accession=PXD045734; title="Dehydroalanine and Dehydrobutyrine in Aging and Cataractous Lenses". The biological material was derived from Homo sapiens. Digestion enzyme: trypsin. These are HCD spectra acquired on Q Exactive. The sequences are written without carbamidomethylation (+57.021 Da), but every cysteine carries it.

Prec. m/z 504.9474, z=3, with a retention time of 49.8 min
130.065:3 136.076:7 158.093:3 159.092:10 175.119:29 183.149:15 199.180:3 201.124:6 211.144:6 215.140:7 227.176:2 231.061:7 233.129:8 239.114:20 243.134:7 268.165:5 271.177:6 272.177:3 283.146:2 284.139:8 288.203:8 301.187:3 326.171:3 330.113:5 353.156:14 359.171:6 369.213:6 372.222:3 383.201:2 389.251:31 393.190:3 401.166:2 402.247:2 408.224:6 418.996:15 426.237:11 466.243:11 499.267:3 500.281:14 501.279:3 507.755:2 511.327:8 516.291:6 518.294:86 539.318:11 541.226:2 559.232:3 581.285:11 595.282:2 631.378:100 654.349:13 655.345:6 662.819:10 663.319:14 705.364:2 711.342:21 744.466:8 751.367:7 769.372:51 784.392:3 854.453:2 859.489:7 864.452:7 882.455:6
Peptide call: PIGTGLDDILETIR
Probability: 0.99
Modified residues: none | Monoisotopic mass: 1511.8195 Da | Error: +0.6 ppm | Cleavages seen: 12 of 13 | From protein: Phakinin (BFSP2, Q13515) | Protein's organism: Homo sapiens | Specificity: one end was not made by the enzyme | Stretches of unproven order: P1-I2
Identified fragments: y_1-NH3 (158.093), y_1 (175.119), a_2 (183.149), int(IL-CO) (199.180), b_2 (211.144), int(TI) (215.140), int(IL) (227.176), int(DD) (231.061), int(LE) (243.134), b_3 (268.165), y_2-NH3 (271.177), y_2 (288.203), b_4 (369.213), y_3-NH3 (372.222), y_3 (389.251), int(GLDD) (401.166), b_5-H2O (408.224), b_5 (426.237), prec-NH3+++ (499.267), y_4-H2O (500.281), a_6 (511.327), y_4 (518.294), b_6 (539.318), y_5 (631.378), b_7 (654.349), y_6 (744.466), b_8-H2O (751.367), b_8 (769.372), y_7 (859.489), b_9-H2O (864.452), b_9 (882.455)